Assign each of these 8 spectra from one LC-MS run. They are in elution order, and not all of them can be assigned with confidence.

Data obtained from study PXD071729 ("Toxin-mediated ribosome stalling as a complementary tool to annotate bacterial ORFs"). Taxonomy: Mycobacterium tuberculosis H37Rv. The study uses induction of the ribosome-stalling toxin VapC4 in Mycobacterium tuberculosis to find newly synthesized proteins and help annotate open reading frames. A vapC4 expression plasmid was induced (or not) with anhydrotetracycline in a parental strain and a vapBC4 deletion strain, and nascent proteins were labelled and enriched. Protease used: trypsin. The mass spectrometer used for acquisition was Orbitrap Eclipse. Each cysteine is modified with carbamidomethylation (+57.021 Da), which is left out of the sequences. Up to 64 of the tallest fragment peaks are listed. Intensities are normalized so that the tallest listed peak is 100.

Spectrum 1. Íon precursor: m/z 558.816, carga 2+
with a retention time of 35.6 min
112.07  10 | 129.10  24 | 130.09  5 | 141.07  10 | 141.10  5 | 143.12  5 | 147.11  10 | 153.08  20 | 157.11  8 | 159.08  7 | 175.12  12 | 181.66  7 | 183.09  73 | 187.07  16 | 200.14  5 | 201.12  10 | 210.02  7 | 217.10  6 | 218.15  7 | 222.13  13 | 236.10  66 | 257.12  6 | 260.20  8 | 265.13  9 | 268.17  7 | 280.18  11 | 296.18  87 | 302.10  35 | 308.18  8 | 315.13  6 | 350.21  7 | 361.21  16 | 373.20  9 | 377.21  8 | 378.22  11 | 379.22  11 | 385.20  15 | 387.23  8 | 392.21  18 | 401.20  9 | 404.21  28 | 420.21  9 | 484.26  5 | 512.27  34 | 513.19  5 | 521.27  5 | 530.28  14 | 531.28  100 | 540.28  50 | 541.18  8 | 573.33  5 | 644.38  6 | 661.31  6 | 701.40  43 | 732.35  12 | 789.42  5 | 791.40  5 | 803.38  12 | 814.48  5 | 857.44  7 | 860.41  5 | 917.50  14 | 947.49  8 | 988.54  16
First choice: KAGAATEVELK (70%)
Peaks accounted for: 129.10: y1-H2O, 988.54: y10, 917.50: y9, 147.11: y1, 420.21: b9-H2O++, 260.20: y2, 857.44: b9, 200.14: b2, 130.09: y1-NH3, 789.42: y7

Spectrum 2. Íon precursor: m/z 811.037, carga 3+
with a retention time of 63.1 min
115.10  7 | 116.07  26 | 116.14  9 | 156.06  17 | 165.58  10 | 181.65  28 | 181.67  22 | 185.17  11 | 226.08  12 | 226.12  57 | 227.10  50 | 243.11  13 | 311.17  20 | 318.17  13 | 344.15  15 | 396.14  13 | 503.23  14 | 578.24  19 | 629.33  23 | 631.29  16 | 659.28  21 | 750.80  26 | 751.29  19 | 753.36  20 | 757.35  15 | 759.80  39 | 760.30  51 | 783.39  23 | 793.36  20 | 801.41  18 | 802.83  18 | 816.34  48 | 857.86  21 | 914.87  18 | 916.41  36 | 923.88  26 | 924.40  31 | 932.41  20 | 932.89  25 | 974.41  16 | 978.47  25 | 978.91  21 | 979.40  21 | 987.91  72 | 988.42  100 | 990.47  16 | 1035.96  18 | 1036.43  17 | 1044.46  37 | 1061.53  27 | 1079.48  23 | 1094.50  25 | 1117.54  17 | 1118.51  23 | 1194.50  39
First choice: NTTDHHHDDETTNITNQLVQP at M+1 (90%)
Explained intensity: 48%
Order not shown by the fragments: N1-N13, T15-N16, V19-Q20
Peaks accounted for: 988.42: b17++ isotope, 987.91: b17++, 226.12: y2-H2O, 760.30: b13++ isotope, 227.10: y2-NH3, 816.34: b14++, 759.80: b13++, 1044.46: b18++, 923.88: b16++, 116.07: y1, 750.80: b13-H2O++, 857.86: b15-H2O++, 979.40: b17-NH3++, 978.91: b17-H2O++, 751.29: b13-NH3++, 1035.96: b18-NH3++, 914.87: b16-H2O++, 344.15: int. TNQ

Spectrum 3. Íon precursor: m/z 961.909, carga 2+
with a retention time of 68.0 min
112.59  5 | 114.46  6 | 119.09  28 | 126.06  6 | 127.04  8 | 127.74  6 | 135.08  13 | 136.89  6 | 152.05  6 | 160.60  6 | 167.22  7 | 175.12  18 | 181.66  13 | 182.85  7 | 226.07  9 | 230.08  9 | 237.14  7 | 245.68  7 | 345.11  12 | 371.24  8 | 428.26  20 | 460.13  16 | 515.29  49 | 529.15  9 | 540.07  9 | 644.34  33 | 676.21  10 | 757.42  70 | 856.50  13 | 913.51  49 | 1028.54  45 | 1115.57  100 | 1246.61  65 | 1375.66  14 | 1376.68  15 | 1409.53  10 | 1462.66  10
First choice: GGDDDSEMSDGVLESGPVR at M+1 (99%)
Explained intensity: 74%
Order not shown by the fragments: G1-D3, P17-V18
Peaks accounted for: 1115.57: y11, 757.42: y7, 1246.61: y12, 515.29: y5, 913.51: y9, 1028.54: y10, 644.34: y6, 428.26: y4, 175.12: y1, 460.13: b5, 1375.66: y13, 856.50: y8, 345.11: b4, 676.21: b7, 230.08: b3, 529.15: b6-H2O, 371.24: y3

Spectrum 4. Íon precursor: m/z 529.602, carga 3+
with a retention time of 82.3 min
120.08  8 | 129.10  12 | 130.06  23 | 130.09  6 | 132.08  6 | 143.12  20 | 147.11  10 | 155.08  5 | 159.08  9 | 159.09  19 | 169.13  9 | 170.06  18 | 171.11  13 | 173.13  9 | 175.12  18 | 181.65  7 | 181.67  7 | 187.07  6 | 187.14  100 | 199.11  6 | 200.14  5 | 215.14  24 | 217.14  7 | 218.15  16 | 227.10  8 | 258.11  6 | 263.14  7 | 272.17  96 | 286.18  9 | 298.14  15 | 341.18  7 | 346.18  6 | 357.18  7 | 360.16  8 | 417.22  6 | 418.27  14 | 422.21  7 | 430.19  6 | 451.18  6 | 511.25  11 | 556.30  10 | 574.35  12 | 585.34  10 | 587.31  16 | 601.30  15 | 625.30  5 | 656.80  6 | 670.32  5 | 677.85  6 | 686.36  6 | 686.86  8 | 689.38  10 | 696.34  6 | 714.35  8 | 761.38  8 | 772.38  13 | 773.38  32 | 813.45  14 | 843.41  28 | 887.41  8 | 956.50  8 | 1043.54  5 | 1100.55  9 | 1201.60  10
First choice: TIMAPEAVGESLDPR at M+1 (99%)
Explained intensity: 40%
Order not shown by the fragments: T1-I2, P5-A7, G9-E10, S11-D13
Peaks accounted for: 187.14: a2, 272.17: y2, 773.38: y7, 215.14: b2, 175.12: y1, 587.31: y5, 298.14: int. APE, 714.35: b7, 357.18: int. EAVG, 417.22: b4, 696.34: b7-H2O, 346.18: b3, 625.30: b6-H2O

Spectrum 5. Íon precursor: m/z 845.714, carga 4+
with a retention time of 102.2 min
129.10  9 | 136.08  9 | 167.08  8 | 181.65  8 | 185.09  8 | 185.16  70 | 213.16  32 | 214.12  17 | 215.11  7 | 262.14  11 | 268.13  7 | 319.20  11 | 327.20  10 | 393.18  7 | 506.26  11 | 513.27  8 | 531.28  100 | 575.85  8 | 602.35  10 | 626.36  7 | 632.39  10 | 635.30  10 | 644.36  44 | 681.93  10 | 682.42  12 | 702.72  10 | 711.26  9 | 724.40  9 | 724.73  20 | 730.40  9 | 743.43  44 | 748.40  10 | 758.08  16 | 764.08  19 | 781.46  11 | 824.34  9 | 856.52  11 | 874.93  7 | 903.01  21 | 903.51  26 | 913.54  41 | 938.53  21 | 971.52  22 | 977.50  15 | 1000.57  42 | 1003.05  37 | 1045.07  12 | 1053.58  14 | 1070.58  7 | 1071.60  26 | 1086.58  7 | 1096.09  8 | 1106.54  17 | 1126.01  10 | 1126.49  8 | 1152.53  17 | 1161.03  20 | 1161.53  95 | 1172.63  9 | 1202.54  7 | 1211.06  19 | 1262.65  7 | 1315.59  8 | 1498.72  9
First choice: VNIKPLEDKILVQANEAETTTASGLVIPDTAK at M+1 (99%)
Explained intensity: 58%
Order not shown by the fragments: V1-N2, K4-I10, Q13-A14, N15-E16, P28-D29, T30-K32
Peaks accounted for: 531.28: y5, 185.16: int. LV-CO, 644.36: y6, 743.43: y7, 1000.57: y10, 913.54: y9, 1003.05: b18++, 213.16: int. LV, 903.51: b16++ isotope, 1071.60: y11, 938.53: b17++, 903.01: b16++, 214.12: b2, 1053.58: b19++, 1045.07: b19-NH3++, 319.20: y3, 781.46: b14++, 856.52: y8, 327.20: b3, 602.35: b16+++, 632.39: b11++, 681.93: b12++, 702.72: b19+++, 129.10: y1-H2O, 575.85: b10++, 513.27: y5-H2O, 626.36: y6-H2O

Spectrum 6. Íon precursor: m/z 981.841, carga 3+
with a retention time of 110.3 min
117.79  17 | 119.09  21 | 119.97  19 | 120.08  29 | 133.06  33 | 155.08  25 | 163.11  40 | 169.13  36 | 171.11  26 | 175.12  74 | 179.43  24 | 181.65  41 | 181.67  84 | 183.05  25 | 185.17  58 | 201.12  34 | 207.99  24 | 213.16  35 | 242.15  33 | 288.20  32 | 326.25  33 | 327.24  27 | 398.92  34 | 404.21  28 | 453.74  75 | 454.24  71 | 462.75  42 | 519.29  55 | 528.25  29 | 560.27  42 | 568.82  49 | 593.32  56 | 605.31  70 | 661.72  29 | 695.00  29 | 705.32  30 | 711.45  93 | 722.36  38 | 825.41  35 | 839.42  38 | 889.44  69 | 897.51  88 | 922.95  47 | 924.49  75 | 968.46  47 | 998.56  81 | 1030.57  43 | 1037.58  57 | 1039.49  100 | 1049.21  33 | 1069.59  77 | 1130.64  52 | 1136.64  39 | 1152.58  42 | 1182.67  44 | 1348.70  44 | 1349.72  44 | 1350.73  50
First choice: IVLVDSDAATDDAAIAM[+15.9949]ALATGEPQVVLR at M+2 (90%)
Explained intensity: 23%
Order not shown by the fragments: I1-V2, V4-A18, G22-E23, P24-V27
Peaks accounted for: 711.45: y6, 897.51: y8, 998.56: y9, 1069.59: y10, 175.12: y1, 185.17: a2, 1182.67: y11, 213.16: b2, 326.25: b3, 288.20: y2

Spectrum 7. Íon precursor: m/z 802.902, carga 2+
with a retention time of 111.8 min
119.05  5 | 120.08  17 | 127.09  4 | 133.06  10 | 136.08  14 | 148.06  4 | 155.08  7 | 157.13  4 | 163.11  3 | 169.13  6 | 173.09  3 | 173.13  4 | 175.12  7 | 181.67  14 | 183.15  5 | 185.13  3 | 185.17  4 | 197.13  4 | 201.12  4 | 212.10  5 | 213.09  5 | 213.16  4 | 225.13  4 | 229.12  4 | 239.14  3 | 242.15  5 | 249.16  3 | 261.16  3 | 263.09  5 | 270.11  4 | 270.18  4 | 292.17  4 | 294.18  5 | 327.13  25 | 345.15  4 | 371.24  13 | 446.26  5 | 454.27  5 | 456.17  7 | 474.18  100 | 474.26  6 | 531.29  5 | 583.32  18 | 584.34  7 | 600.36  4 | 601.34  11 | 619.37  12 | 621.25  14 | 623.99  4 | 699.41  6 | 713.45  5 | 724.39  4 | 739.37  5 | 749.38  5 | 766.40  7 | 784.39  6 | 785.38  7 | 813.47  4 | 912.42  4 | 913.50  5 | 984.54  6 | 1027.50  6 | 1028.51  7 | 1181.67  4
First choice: VLGAW[+3.9949]PITAAFPGGDE (85%)
Explained intensity: 45%
Order not shown by the fragments: V1-L2, A4-W5, P6-A9, P12-G14
Peaks accounted for: 474.18: y5, 327.13: int. PGGD, 120.08: Imm-F, 621.25: y6, 601.34: int. PITAAF, 456.17: y5-H2O, 984.54: b10, 913.50: b9, 212.10: int. PGG, 454.27: int. PITAA, 531.29: b5, 263.09: y2, 242.15: int. LGA, 185.17: a2, 213.16: b2, 148.06: y1, 270.18: b3

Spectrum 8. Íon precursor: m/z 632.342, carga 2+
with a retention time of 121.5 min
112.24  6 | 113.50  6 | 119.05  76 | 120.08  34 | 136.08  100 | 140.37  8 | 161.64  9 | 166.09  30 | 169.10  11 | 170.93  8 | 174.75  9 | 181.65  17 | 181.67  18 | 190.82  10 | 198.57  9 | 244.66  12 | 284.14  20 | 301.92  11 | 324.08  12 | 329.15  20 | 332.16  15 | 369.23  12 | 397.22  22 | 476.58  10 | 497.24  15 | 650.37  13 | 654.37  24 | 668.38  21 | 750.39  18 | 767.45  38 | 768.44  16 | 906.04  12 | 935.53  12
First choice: LPWLSAVPAYF (99%)
Explained intensity: 55%
Order not shown by the fragments: L1-W3, L4-A6, P8-A9
Peaks accounted for: 136.08: Imm-Y, 767.45: b7, 120.08: Imm-F, 166.09: y1, 397.22: b3, 668.38: b6, 284.14: int. PW, 329.15: y2, 497.24: y4, 332.16: int. PAY, 650.37: b6-H2O, 935.53: b9, 369.23: a3, 169.10: int. PA